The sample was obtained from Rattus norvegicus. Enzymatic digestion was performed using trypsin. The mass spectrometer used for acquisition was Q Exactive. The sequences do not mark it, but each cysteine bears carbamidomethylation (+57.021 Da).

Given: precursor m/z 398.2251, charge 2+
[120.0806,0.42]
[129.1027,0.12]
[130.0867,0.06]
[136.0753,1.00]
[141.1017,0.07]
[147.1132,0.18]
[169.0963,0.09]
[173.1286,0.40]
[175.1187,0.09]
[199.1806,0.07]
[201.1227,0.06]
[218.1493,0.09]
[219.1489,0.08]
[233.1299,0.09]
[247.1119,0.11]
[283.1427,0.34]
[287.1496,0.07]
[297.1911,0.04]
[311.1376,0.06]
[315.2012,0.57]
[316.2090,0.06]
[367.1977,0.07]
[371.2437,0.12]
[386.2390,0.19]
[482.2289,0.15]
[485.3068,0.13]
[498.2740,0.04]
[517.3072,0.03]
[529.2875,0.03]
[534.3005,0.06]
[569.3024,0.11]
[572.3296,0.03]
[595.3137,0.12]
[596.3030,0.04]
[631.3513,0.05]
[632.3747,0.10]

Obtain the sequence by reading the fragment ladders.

The precursor at m/z 398.2251 with charge 2+ has a neutral mass of 794.436 Da.

y ladder, starting at 19.018 for water plus a proton, read from the C-terminus:
y1 147.1132: +128.0954 = K
y2 218.1493: +71.0361 = A
y3 315.2012: +97.0519 = P
y4 386.2390: +71.0378 = A
y5 485.3068: +99.0678 = V
y6 632.3747: +147.0679 = F
The gap from the last y ion to the whole peptide (MH+) is 163.07, which corresponds to Y

With a calculated mass of 794.433 Da, YFVAPAK is the matched peptide.

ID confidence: very strong
Fragment assignments: 147.1132 y1 +K, 218.1493 y2 +A, 315.2012 y3 +P, 386.2390 y4 +A, 485.3068 y5 +V, 632.3747 y6 +F, 311.1376 b2 +YF, 129.1027 y1-18, 130.0867 y1-17, 201.1227 y2-17, 297.1911 y3-18, 283.1427 a2, 141.1017 int. AP-28, 169.0963 int. AP, 120.0806 Imm-F, 136.0753 Imm-Y